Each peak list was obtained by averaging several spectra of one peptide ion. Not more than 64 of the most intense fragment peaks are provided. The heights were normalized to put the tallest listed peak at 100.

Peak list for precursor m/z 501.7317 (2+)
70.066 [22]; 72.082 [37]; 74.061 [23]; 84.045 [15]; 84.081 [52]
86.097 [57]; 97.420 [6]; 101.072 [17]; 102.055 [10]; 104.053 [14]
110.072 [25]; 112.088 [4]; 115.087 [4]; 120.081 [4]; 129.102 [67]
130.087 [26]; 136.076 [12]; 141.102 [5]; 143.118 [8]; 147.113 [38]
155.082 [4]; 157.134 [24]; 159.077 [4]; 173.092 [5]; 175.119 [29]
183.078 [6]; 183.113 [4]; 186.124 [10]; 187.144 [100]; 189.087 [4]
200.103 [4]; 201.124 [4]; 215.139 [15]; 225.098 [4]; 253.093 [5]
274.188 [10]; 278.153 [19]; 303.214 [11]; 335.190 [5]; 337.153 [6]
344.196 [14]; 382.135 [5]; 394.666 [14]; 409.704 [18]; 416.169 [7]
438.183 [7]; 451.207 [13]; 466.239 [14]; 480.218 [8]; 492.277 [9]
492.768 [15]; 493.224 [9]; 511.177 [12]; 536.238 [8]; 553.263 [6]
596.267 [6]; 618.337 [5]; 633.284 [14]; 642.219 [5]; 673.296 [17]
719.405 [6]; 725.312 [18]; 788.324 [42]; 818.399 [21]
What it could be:
1. TLDHEEMK | firm
Modifications: none | Formula: C41H67N11O16S | Calculated monoisotopic mass: 1001.4488 Da | Share of listed intensity explained: 60% | Backbone bonds with an ion: 7 of 7 | Protein: Putrescine aminotransferase (patA, P42588) | Taxon: Escherichia coli
Matched peaks:
| m/z | ion |
|---|---|
| 74.06 | a1 |
| 84.05 | imm. E-H2O |
| 84.08 | imm. K-NH3 |
| 86.10 | imm. L/I |
| 102.06 | imm. E |
| 104.05 | imm. M |
| 110.07 | imm. H |
| 129.10 | y1-H2O |
| 130.09 | y1-NH3 |
| 147.11 | y1 |
| 187.14 | a2 |
| 215.14 | b2 |
| 225.10 | internal DH-CO |
| 253.09 | internal DH |
| 278.15 | y2 |
| 337.15 | y5(2+) |
| 382.14 | internal DHE |
| 394.67 | y6(2+) |
| 451.21 | y7(2+) |
| 511.18 | internal DHEE |
| 536.24 | y4 |
| 596.27 | b5 |
| 673.30 | y5 |
| 725.31 | b6 |
| 788.32 | y6 |

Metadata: Biological source: Escherichia coli. Fragmentation = HCD.